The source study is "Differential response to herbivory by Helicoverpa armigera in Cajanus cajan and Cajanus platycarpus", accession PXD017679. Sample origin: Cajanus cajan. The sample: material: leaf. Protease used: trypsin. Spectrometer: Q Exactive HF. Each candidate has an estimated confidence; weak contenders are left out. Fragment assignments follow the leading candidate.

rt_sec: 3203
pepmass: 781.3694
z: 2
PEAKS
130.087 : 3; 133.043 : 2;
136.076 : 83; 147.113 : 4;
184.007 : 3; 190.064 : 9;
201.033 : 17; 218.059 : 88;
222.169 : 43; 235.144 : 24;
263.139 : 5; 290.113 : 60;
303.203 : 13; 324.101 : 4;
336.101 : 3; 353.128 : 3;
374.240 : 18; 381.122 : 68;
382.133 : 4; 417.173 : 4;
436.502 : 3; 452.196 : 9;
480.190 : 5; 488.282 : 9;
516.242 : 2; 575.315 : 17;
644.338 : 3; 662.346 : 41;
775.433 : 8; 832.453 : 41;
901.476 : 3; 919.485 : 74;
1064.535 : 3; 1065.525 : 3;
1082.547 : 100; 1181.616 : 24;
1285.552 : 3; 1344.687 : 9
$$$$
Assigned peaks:
130.087,y1-NH3
133.043,imm C(cam)
136.076,imm Y
147.113,y1
190.064,a2
218.059,b2
235.144,int. YV-CO
263.139,int. YV
303.203,y3
324.101,int. C[Carbamidomethyl]Y
353.128,a3
374.240,y4
381.122,b3
452.196,a4
480.190,b4
488.282,y5
575.315,y6
644.338,y7-H2O
662.346,y7
775.433,y8
832.453,y9
901.476,y10-H2O
919.485,y10
1064.535,y11-H2O
1065.525,y11-NH3
1082.547,y11
1181.616,y12
1344.687,y13
Best match: GC[Carbamidomethyl]YVYSGISSNAGVK
Estimated confidence: near certain
Other candidates: none found
Chemical formula: C67H104N18O23S
Error: +0.0 ppm
Intensity explained: 83%
Backbone bonds with an ion: 12 of 14
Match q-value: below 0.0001
Protein: Uncharacterized protein (KK1_010387, A0A151TVQ5)
Protein positions: 769-783
Stretches of unproven order: G1-C2, G13-V14